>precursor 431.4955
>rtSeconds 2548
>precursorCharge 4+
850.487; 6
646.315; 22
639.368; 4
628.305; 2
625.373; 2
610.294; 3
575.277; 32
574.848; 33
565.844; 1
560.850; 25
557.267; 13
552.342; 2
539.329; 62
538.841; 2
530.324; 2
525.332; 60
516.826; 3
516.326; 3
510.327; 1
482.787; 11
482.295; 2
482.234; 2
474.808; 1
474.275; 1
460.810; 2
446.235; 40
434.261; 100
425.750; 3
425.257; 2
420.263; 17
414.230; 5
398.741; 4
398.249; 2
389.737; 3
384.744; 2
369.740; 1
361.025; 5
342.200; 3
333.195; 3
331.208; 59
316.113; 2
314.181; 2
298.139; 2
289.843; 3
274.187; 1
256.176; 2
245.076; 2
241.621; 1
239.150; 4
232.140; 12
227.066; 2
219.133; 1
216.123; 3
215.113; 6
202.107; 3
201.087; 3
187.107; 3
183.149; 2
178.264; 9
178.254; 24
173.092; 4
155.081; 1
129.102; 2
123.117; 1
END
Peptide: ELRQRLAPLAEDVRG, almost certain
Modified residues: none | Elemental formula: C73H127N25O23 | Bond coverage: 9 of 14 | Protein match: Apolipoprotein A-IV (APOA4, P06727) | Protein's organism: Homo sapiens | Stretches of unproven order: E1-R5, R14-G15
Peaks accounted for: 173.092 (internal AE-28), 201.087 (internal AE), 215.113 (y2-17), 227.066 (internal ED-18), 232.140 (y2), 245.076 (internal ED), 256.176 (internal VR), 289.843 (b7(3+)), 314.181 (y3-17), 316.113 (internal AED), 331.208 (y3), 333.195 (b5-18(2+)), 342.200 (b5(2+)), 389.737 (b6-18(2+)), 398.249 (internal LRQ), 398.741 (b6(2+)), 425.257 (b7-18(2+)), 425.750 (b7-17(2+)), 434.261 (b7(2+)), 446.235 (y4), 474.275 (b8-17(2+)), 482.787 (b8(2+)), 530.324 (b9-18(2+)), 539.329 (b9(2+)), 557.267 (y5-18), 565.844 (b10-18(2+)), 574.848 (b10(2+)), 575.277 (y5), 628.305 (y6-18), 639.368 (b11(2+)), 646.315 (y6), 850.487 (b7-17)

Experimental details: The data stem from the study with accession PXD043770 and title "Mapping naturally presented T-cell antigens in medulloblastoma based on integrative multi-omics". Organism of origin: Homo sapiens. Sample details: material: brain tumor tissue; clinical group: medulloblastoma; extract: HLA class II immunoprecipitation (Tü39 and L243). The workflow contained no protease digestion step. Data were collected with HCD fragmentation on Orbitrap Fusion Lumos.